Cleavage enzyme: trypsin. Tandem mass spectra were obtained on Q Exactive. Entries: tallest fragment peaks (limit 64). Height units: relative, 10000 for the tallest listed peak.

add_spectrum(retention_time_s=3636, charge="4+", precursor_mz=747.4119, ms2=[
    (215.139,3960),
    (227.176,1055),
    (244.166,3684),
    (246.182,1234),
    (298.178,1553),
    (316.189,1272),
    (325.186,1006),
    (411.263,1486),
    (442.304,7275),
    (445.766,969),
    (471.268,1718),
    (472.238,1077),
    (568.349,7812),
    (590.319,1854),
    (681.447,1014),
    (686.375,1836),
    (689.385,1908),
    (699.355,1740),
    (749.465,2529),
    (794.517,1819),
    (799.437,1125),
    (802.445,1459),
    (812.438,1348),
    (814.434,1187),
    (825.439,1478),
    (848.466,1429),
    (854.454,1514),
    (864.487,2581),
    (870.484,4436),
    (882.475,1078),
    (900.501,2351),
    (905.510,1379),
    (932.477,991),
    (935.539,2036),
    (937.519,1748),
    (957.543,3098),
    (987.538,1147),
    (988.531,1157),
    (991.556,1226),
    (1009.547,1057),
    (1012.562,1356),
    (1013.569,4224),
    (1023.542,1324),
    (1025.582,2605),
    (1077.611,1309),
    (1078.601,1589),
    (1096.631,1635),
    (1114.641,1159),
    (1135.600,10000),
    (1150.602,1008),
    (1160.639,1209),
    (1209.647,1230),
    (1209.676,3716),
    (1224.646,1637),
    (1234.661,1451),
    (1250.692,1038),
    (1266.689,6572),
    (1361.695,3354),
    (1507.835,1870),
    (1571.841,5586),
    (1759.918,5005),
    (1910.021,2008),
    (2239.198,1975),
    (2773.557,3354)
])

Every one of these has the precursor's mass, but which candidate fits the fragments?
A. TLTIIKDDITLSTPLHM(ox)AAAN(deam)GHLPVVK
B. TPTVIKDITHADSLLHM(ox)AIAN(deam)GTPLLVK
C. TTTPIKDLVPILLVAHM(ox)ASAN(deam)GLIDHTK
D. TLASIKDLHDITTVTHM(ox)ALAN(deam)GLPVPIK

A, i.e. TLTIIKDDITLSTPLHM(ox)AAAN(deam)GHLPVVK. Ion matches (b and y): 17 for A, 3 for B, 2 for C and 2 for D.

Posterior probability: 0.98
Annotated peaks: 442.30 is y_4 | 1571.84 is y_15 | 1759.92 is y_17 | 1013.57 is b_9 | 215.14 is b_2 | 1361.70 is y_13 | 864.49 is y_8 | 749.47 is y_7 | 900.50 is b_8 | 935.54 is y_9 | 1910.02 is b_17 | 1507.84 is y_15-CH4SO | 1224.65 is y_12 | 1096.63 is b_10-H2O | 298.18 is b_3-H2O | 411.26 is b_4-H2O | 1077.61 is y_11 | 316.19 is b_3 | 246.18 is y_2 | 1160.64 is y_12-CH4SO | 1114.64 is b_10 | 987.54 is y_19 2+ | 472.24 is internal-IKDD | 1150.60 is y_22-NH3 2+